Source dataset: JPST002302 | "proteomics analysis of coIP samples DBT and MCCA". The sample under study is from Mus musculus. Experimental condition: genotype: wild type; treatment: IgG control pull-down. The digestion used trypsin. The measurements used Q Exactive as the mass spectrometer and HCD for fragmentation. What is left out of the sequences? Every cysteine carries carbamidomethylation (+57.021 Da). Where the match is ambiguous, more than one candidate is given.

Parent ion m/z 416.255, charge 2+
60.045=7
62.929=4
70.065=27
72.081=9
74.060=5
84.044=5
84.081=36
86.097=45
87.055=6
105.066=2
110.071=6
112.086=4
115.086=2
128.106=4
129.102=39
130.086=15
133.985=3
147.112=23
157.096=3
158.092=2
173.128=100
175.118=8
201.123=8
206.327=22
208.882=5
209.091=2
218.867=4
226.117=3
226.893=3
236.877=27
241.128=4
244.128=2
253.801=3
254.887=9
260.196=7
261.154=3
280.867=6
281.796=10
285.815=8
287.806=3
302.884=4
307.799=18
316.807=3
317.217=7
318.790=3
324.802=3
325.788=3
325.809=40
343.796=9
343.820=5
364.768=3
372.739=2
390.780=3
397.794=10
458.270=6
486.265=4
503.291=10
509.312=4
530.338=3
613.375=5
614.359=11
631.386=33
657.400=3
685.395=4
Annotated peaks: [(147.112, "y1 +K"), (261.154, "y2 +N"), (530.338, "y4 +RI"), (631.386, "y5 +T"), (372.739, "y6 2+ +I"), (201.123, "b2 +SI"), (458.270, "b4 +TR"), (685.395, "b6 +IN"), (129.102, "y1-H2O"), (130.086, "y1-NH3"), (244.128, "y2-NH3"), (613.375, "y5-H2O"), (614.359, "y5-NH3"), (60.045, "a1"), (173.128, "a2"), (657.400, "a6"), (74.060, "T immonium"), (84.081, "K-NH3 immonium"), (86.097, "L/I immonium"), (87.055, "N immonium"), (112.086, "R-NH3 immonium")]
Ranked matches:
1) SITRINK, 95%
PTMs: none
Calculated mass: 830.4974 Da
Matched intensity: 53%
Bonds covered: 6 of 6
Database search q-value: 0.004
Source protein: Beta-casein (CSN2, P02666)
Location: 37-43
Peptide ends: one end was not made by the enzyme